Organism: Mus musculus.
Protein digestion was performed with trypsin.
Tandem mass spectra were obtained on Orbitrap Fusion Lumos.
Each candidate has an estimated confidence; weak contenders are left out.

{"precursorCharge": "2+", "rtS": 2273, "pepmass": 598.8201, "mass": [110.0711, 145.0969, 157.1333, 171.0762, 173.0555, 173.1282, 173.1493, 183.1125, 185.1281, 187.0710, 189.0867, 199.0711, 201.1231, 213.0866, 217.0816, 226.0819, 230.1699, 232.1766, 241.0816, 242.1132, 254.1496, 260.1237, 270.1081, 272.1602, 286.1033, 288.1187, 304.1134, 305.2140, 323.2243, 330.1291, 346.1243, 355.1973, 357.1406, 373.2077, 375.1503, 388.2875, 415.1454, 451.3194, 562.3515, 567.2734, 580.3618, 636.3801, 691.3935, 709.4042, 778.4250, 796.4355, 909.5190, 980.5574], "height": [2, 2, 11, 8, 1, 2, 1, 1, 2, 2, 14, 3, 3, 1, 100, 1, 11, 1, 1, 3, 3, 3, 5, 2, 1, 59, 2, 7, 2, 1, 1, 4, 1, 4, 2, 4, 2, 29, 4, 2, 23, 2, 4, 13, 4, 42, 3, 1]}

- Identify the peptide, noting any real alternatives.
  TDAISEEK(tmtpro)
Estimated confidence: high

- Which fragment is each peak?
  157.1333 internal-AI-CO; 173.1282 internal-IS-CO; 183.1125 internal-IS-H2O; 185.1281 internal-AI; 187.0710 internal-DA; 189.0867 a2; 199.0711 b2-H2O; 201.1231 internal-IS; 217.0816 b2; 254.1496 internal-AIS-H2O; 260.1237 a3; 270.1081 b3-H2O; 272.1602 internal-AIS; 288.1187 b3; 305.2140 intact tag; 346.1243 internal-SEE; 451.3194 y1; 562.3515 y2-H2O; 580.3618 y2; 691.3935 y3-H2O; 709.4042 y3; 778.4250 y4-H2O; 796.4355 y4; 909.5190 y5; 980.5574 y6

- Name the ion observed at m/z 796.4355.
  m/z 796.4355 = y4; the last 4 residues (SEEK), charge 1+.

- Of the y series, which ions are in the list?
  y1, y2, y3, y4, y5 and y6.

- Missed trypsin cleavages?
  Zero missed sites.